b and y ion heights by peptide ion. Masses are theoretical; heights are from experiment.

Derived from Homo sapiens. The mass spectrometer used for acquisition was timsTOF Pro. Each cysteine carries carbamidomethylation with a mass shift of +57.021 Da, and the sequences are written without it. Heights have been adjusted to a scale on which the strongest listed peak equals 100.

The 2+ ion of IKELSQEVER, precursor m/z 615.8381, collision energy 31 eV
371.229	100	b3
484.313	52	b4
747.363	73	y6
860.447	15	y7
989.490	35	y8

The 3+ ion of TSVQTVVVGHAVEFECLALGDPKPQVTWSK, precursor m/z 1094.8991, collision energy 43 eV
416.214	21	b4
517.262	57	b5
521.272	62	y4
535.803	98	y9(2+)
620.340	39	y5
621.828	64	y11(2+)
845.452	30	y7
872.422	85	b16(2+)
964.483	66	b18(2+)
1021.025	62	b19(2+)
1049.536	59	b20(2+)
1070.599	41	y9
1107.049	15	b21(2+)
1235.115	21	y22(2+)
1284.649	100	y23(2+)
1307.695	21	b13
1334.184	72	y24(2+)
1383.718	67	y25(2+)
1426.769	15	y13
1454.764	16	b14

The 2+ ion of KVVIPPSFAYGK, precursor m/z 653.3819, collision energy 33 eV
228.171	79	b2
327.239	77	b3
585.303	71	y5
979.525	84	y9
1078.593	100	y10
1159.651	54	b11
1177.662	34	y11

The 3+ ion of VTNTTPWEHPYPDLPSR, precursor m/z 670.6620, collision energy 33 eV
359.204	100	y3
416.214	38	b4
472.288	51	y4
541.275	54	y9(2+)
587.315	74	y5
684.367	59	y6
747.362	65	y12(2+)
905.431	52	y15(2+)
944.484	46	y8
1081.542	25	y9
1396.664	57	y11

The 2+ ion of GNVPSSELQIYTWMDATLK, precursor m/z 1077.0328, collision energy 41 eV
368.193	100	b4
542.257	14	b6
547.309	54	y5
671.299	92	b7
678.349	34	y6
864.428	15	y7
912.442	48	b9
965.476	14	y8
1025.526	60	b10
1128.539	65	y9
1188.589	45	b11
1241.624	58	y10
1289.637	17	b12
1369.682	17	y11
1482.766	15	y12
1606.757	15	b14